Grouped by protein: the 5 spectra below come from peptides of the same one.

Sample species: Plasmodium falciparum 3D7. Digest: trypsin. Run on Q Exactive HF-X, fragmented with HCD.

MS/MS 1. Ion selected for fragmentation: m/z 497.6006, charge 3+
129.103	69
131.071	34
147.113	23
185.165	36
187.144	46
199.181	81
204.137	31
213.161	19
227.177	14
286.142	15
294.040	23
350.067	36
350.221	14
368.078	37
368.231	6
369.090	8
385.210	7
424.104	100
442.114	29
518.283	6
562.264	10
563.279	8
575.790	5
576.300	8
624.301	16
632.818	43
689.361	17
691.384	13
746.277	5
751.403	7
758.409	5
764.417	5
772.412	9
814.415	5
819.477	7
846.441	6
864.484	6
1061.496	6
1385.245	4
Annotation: y1 147.113 | y2 204.137 | y6 691.384 | y7 819.477 | y9^2 518.283 | y10^2 575.790 | y11^2 632.818 | y12^2 689.361 | b2 227.177 | y1-H2O 129.103 | y11-NH3^2 624.301 | a2 199.181
Best match: LINDDTKKDMLGK
Est. probability: 99%
Runners-up: none found

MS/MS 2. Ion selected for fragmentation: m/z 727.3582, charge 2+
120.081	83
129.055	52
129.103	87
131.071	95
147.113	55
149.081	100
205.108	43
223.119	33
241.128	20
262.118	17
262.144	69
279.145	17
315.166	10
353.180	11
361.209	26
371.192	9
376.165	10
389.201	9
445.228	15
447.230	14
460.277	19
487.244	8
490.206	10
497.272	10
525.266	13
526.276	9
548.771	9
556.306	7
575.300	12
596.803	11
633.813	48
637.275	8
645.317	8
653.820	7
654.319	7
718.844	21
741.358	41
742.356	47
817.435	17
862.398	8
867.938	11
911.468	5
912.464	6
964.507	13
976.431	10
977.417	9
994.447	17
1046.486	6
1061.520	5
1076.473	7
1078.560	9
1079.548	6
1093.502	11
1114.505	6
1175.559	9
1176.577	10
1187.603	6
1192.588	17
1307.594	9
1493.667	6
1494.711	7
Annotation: y1 147.113 | y2 262.144 | y3 361.209 | y4 460.277 | y5 575.300 | y7 817.435 | y8 964.507 | y9 1078.560 | y10^2 596.803 | y11^2 653.820 | b2 262.118 | b3 376.165 | b4 490.206 | b5 637.275 | b8 994.447 | b9 1093.502 | b10 1192.588 | b11 1307.594 | y1-H2O 129.103 | y9-NH3 1061.520 | y11-NH3^2 645.317 | b7-NH3 862.398 | b8-H2O 976.431 | b8-NH3 977.417 | b9-NH3 1076.473 | b10-NH3 1175.559 | parent-NH3^2 718.844 | Imm-F 120.081 | y11^2+i 654.319
Best match: FNNNFNKDVVDK
Est. probability: 99%
Runners-up: none found

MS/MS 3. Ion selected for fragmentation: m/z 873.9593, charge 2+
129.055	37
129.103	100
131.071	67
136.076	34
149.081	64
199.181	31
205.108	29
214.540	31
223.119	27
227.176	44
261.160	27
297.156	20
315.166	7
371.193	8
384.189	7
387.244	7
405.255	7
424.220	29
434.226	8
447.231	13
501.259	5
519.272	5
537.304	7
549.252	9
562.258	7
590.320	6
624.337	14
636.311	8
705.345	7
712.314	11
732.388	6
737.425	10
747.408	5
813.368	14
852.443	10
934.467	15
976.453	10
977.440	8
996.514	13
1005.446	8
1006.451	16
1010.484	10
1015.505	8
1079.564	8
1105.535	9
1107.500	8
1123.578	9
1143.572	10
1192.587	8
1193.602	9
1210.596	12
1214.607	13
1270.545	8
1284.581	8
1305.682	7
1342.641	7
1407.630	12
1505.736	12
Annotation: y2 261.160 | y3 424.220 | y4 537.304 | y5 624.337 | y6 737.425 | y7 852.443 | y8 1015.505 | y9 1143.572 | y10 1214.607 | y11 1342.641 | y12 1505.736 | b3 405.255 | b8 1010.484 | b9 1123.578 | b10 1210.596 | y1-H2O 129.103 | b3-H2O 387.244 | b10-H2O 1192.587 | b10-NH3 1193.602 | b11-H2O 1305.682 | Imm-Y 136.076
Best match: KLYQAQYDLSIYNK
Est. probability: 99%
Runners-up: none found

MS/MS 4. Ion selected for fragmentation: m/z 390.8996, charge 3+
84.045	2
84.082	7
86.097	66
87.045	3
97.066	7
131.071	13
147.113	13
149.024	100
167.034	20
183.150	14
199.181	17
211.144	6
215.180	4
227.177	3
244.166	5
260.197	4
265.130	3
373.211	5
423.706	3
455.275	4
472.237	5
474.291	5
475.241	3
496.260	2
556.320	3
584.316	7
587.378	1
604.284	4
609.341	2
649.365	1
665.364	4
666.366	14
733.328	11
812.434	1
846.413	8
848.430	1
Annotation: y1 147.113 | y2 260.197 | y4 474.291 | y5 587.378 | b4 455.275 | b5 584.316 | b7 812.434 | a5 556.320 | Imm-E-H2O 84.045 | Imm-K-NH3 84.082 | Imm-L/I 86.097
Best match: IRANELDVLK
Est. probability: 99%
Runners-up: none found

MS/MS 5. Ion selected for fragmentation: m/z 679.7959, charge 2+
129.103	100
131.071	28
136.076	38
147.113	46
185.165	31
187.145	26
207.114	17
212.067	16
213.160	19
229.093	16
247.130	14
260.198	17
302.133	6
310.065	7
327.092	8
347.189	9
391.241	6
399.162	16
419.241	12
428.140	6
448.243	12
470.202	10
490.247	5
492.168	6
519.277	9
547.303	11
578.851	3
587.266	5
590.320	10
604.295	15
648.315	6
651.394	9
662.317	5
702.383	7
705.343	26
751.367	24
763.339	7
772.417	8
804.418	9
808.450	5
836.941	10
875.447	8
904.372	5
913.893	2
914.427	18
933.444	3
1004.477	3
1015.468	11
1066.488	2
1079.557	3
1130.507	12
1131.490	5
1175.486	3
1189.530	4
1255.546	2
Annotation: y1 147.113 | y2 260.198 | y4 490.247 | y5 604.295 | y6 751.367 | y7 914.427 | y8 1015.468 | y9 1130.507 | b2 229.093 | y1-H2O 129.103 | y5-NH3 587.266 | b2-NH3 212.067 | b3-NH3 327.092 | b4-NH3 428.140 | Imm-Y 136.076
Best match: NNDTYFNDDIK
Est. probability: 99%
Runners-up: none found

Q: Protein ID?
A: Merozoite surface protein 1 (MSP1, Q8I0U8).